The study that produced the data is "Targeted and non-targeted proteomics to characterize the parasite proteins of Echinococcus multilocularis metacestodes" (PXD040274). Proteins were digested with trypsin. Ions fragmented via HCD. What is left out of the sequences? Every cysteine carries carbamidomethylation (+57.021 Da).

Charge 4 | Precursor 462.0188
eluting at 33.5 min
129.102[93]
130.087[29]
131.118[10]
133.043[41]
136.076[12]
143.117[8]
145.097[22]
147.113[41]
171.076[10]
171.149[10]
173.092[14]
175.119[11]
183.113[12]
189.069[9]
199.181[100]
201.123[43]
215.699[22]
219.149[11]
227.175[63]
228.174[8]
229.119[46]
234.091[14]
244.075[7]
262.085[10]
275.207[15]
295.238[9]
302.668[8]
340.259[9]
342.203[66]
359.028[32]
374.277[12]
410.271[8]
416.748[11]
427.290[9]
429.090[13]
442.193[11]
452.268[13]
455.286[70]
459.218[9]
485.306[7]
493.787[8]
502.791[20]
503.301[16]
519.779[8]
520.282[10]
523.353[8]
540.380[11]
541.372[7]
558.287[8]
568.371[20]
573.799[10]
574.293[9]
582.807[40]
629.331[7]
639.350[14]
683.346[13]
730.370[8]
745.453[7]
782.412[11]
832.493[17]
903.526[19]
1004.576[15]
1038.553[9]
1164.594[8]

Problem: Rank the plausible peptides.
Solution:
- LLIDILCTASNKEVKK [high]

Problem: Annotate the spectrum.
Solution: y1-18 at 129.102, y1-17 at 130.087, Imm-C(cam) at 133.043, internal-TA-28 at 145.097, y1 at 147.113, internal-TA at 173.092, a2 at 199.181, internal-ID-28 at 201.123, b2 at 227.175, internal-ID at 229.119, internal-CT-28 at 234.091, internal-CT-18 at 244.075, internal-CT at 262.085, y2 at 275.207, b3 at 340.259, internal-LID at 342.203, y3 at 374.277, y7^2 at 416.748, a4 at 427.290, y8^2 at 452.268, b4 at 455.286, internal-SNKE at 459.218, y4-18 at 485.306, y9-18^2 at 493.787, y9^2 at 502.791, a5 at 540.380, b5 at 568.371, y10-18^2 at 573.799, y10-17^2 at 574.293, y10^2 at 582.807, y11^2 at 639.350, y6 at 745.453, y7 at 832.493, y8 at 903.526, y9 at 1004.576, y10 at 1164.594

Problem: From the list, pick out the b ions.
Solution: b2, b3, b4 and b5.

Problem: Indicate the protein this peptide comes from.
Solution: Annexin (EmuJ_000243600, A0A087W1V1), residues 104 to 119.

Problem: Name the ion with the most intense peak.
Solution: The ion a2 gives the peak at m/z 199.181; it corresponds to the first 2 residues (LL), charge 1+, minus CO.